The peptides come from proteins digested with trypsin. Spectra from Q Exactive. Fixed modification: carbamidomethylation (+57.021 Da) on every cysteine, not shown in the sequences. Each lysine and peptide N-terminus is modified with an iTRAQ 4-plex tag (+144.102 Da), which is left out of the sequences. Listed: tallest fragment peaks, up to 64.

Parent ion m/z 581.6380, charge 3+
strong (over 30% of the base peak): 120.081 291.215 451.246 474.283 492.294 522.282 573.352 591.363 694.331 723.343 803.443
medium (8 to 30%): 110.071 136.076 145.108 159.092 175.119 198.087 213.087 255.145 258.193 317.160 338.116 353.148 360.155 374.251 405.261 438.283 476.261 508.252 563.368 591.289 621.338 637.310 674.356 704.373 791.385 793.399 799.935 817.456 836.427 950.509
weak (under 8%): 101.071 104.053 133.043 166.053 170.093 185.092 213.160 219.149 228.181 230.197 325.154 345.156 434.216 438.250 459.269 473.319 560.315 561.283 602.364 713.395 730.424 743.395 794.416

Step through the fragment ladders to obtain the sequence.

In neutral form, the 3+ precursor at m/z 581.6380 has a mass of 1741.892 Da.

y ions: C-terminus first, starting mass water plus a proton (19.018):
y1 291.215: +272.197 = K(+144.10)
y2 451.246: +160.031 = C(+57.02)
y3 522.282: +71.036 = A
y4 637.310: +115.028 = D
y5 694.331: +57.021 = G
y6 793.399: +99.068 = V
Gap from the last y ion to MH+: 949.50 = a gap, not read here

b series (read from the N-terminus; start 1.007, a proton):
b1 258.193: +257.186 = L/I with the terminal +144.10
b2 405.261: +147.068 = F
b3 492.294: +87.033 = S
b4 591.363: +99.069 = V
b6 803.443: +212.080 = possibly D + P (order not shown)
b7 950.509: +147.066 = F

What the steps support is LFSV<212.080>FVGDACK; they leave the rest open. I and L are not distinguished.

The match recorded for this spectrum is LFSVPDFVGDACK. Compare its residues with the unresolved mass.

212.080: PD, 212.080 by calculation
Whole peptide: calculated 1741.895 Da, measured 1741.892.

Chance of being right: 99%
Fragment assignments:
y1: 291.215
y2: 451.246
y3: 522.282
y4: 637.310
y5: 694.331
y6: 793.399
b1: 258.193
b2: 405.261
b3: 492.294
b4: 591.363
b6: 803.443
b7: 950.509
y2-NH3: 434.216
b3-H2O: 474.283
b4-H2O: 573.352
a1: 230.197
a4: 563.368
internal-PD-CO: 185.092
internal-PD: 213.087
internal-PDF: 360.155
immonium F: 120.081
immonium C(cam): 133.043
cleaved tag: 145.108